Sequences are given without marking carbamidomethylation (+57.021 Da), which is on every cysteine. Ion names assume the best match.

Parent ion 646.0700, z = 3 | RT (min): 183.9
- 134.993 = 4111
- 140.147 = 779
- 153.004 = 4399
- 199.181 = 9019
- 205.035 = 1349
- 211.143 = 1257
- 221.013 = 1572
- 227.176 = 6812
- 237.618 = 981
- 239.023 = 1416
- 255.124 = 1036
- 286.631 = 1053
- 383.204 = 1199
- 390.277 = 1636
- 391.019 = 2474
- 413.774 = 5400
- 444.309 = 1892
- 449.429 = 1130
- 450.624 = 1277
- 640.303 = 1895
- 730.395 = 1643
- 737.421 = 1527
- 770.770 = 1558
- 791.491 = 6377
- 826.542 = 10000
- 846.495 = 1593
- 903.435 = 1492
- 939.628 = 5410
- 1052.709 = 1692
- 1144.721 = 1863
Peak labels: {"a2": 199.181, "int. LP": 211.143, "b2": 227.176, "y7++": 413.774, "b7": 737.421, "y7": 826.542, "y8": 939.628, "y9": 1052.709}
Putative peptide: ILEPGLNFLLPIIDKIK, 90%
Mods: none
Formula: C94H158N20O23
Monoisotopic mass: 1935.1809 Da
Precursor mass error: +3.8 ppm
Matched intensity: 49%
Cleavages seen: 5 of 16
Source protein: Stomatin-like protein stl-1 (stl-1, H2FLJ1)
Neutral mass: 1935.188 Da

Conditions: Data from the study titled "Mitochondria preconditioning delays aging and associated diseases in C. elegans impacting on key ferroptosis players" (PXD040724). organism=Caenorhabditis elegans. Conditions of this sample: material: whole worms; extract: tryptic digest of worm lysate. Proteolysis was carried out with trypsin. MS used: Q Exactive.